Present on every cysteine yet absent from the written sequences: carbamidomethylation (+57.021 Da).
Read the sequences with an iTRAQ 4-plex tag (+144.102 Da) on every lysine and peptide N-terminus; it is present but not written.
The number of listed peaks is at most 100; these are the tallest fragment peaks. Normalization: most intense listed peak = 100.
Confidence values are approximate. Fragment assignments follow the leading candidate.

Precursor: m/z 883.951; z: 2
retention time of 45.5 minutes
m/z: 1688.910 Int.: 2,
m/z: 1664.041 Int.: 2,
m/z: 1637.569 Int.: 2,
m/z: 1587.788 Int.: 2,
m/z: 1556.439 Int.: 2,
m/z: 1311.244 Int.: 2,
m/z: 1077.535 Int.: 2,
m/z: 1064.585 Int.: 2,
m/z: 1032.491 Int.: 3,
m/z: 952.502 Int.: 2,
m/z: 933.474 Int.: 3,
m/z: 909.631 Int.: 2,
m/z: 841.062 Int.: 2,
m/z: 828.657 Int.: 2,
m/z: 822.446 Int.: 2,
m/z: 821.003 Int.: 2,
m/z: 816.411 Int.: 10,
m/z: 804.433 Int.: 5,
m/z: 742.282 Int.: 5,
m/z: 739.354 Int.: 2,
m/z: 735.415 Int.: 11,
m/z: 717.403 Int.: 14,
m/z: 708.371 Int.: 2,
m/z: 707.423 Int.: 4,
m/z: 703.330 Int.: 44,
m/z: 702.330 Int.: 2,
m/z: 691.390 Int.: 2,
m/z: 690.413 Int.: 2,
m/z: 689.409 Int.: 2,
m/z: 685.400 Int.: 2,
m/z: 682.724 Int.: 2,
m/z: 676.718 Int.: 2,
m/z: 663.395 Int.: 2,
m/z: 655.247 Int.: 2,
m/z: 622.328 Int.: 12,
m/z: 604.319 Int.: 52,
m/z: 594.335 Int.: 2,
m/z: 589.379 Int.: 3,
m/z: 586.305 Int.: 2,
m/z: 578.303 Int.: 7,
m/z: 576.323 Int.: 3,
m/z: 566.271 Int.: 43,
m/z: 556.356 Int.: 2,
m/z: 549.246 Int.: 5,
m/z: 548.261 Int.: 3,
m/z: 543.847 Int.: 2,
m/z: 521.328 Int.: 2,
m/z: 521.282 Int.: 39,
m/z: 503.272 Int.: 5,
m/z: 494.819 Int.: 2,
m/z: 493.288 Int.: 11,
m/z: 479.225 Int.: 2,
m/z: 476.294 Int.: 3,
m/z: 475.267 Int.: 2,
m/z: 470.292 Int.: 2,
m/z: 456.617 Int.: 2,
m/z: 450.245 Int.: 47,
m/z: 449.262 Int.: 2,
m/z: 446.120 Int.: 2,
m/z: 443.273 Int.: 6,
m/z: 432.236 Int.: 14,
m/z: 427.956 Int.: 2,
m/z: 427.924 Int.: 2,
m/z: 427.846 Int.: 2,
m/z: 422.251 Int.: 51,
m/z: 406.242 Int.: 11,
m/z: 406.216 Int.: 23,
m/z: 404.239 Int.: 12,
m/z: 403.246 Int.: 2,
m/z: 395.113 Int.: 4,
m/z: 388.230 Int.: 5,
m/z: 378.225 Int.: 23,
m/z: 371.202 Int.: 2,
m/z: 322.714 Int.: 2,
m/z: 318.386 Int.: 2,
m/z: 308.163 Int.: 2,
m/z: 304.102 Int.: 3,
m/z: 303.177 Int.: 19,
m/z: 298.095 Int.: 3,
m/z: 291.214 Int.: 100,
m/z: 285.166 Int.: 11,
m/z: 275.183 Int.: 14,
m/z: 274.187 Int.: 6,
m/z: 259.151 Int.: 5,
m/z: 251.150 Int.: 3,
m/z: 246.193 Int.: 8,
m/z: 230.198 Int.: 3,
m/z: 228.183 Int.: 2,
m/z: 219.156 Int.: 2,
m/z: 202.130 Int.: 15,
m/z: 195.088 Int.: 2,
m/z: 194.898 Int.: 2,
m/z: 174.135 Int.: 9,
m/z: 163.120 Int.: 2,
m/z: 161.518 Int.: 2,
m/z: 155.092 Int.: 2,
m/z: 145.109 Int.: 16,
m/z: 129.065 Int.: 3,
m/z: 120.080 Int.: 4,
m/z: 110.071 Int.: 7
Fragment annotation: imm H at 110.071, imm F at 120.080, intact tag at 145.109, a1 at 174.135, b1 at 202.130, internal-LH at 251.150, y1-17 at 274.187, a2 at 275.183, b2-18 at 285.166, y1 at 291.214, internal-HC at 298.095, b2 at 303.177, y2-18 at 388.230, y2 at 406.242, a3 at 422.251, b3-18 at 432.236, b3 at 450.245, a4 at 493.288, b4-18 at 503.272, b4 at 521.282, y3-18 at 548.261, y3-17 at 549.246, y3 at 566.271, a5 at 594.335, b5-18 at 604.319, b5 at 622.328, y4 at 703.330, a6 at 707.423, b6-18 at 717.403, b6 at 735.415, b7-18 at 804.433, y5 at 816.411, b7 at 822.446, b8-18 at 933.474, y7 at 1032.491, b9 at 1064.585
First choice: GTFATLSELHCDK 0.99
Mods: only the fixed ones; Molecular formula: C71[13C]6H123N19[15N]2O24S; Calculated monoisotopic mass: 1765.8913 Da; Backbone bonds with an ion: 12 of 12; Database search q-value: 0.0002; Protein match: Hemoglobin subunit beta (HBB, P68871); Location: 84-96; Species: Homo sapiens; Measured neutral mass: 1765.887 Da; Residues the ladder does not order: none

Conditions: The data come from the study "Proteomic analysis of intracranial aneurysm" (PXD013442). Organism of origin: Homo sapiens. Sample conditions: material: brain vessel tissue; groups in itraq mix: control and three intracranial aneurysm subgroups (pooled). Digestion protease: trypsin. Fragmentation: HCD; instrument: LTQ Orbitrap.